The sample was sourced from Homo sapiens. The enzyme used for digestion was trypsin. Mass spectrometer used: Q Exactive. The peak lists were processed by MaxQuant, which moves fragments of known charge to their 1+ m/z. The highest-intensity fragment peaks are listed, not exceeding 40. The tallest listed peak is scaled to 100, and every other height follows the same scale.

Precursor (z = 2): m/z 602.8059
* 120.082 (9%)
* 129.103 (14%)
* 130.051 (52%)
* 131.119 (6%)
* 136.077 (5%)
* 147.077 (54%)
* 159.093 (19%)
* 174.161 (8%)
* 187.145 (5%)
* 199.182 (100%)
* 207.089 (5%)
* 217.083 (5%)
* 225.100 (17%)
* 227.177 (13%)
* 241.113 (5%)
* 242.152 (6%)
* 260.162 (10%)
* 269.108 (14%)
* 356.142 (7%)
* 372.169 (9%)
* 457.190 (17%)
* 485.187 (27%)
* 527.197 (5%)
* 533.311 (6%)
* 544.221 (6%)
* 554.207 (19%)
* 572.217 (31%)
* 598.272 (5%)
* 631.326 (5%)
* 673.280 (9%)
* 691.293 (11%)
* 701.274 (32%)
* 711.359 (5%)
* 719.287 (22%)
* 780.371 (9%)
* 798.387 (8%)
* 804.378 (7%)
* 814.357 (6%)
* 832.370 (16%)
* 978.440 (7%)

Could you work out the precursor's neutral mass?
1203.597 Da, from (m/z − 1.00728) × 2.

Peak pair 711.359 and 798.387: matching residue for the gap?
The gap equals 87.028 and corresponds to serine (S), which has a residue mass of 87.032.

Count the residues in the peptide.
10 residues.

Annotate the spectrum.
147.077 y1 +Q, 260.162 y2 +I, 631.326 y5 +HSF, 978.440 y8 +SEM, 227.177 b2 +LI, 711.359 b6, 798.387 b7 +S, 130.051 y1-NH3, 242.152 y2-H2O, 780.371 b7-H2O, 199.182 a2, 207.089 int(HS-H2O), 217.083 int(SE), 225.100 int(HS), 241.113 int(MH-CO), 269.108 int(MH), 356.142 int(MHS), 372.169 int(HSF), 485.187 int(SEMH), 120.082 imm. F

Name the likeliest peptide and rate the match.
LISEMHSFIQ
Reliability: very high

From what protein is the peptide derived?
Gamma-interferon-inducible protein 16 (IFI16, Q16666), residues 378 to 387.